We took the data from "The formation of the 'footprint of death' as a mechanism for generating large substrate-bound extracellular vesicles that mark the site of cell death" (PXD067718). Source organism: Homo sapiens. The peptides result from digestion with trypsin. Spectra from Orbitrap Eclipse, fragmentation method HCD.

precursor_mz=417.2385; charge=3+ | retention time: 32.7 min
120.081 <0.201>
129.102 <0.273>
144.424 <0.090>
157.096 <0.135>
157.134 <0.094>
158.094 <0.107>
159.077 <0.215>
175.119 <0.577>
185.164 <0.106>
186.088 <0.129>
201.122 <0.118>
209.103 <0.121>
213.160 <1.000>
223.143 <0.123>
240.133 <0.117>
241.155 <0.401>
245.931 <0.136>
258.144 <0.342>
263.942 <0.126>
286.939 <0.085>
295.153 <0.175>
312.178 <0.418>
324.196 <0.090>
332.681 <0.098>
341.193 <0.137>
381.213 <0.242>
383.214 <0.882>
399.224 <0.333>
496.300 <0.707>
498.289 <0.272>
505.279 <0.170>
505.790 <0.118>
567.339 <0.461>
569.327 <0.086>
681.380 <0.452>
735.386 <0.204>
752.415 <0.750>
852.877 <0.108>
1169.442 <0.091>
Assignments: a2 = 213.160 | y3 = 383.214 | y7 = 752.415 | y4 = 496.300 | y1 = 175.119 | y5 = 567.339 | y6 = 681.380 | y2 = 312.178 | b2 = 241.155 | int(VTG) = 258.144 | b4 = 399.224 | int(GV-28) = 129.102 | b5 = 498.289 | b4-18 = 381.213 | int(TG) = 159.077 | y7-17 = 735.386 | y2-17 = 295.153 | y10(2+) = 505.279 | y6(2+) = 341.193 | int(GV) = 157.096 | int(AN) = 186.088 | b2-18 = 223.143 | int(AH) = 209.103 | int(VT) = 201.122 | int(VTG-18) = 240.133 | y1-17 = 158.094 | y6-17(2+) = 332.681 | b6 = 569.327
Leading candidate: (+42.01)-VVTGVANALAHR [0.90]
Elemental formula: C54H92N18O16 | Calculated mass: 1248.6939 Da | Residues the ladder does not order: V1-V2, T3-G4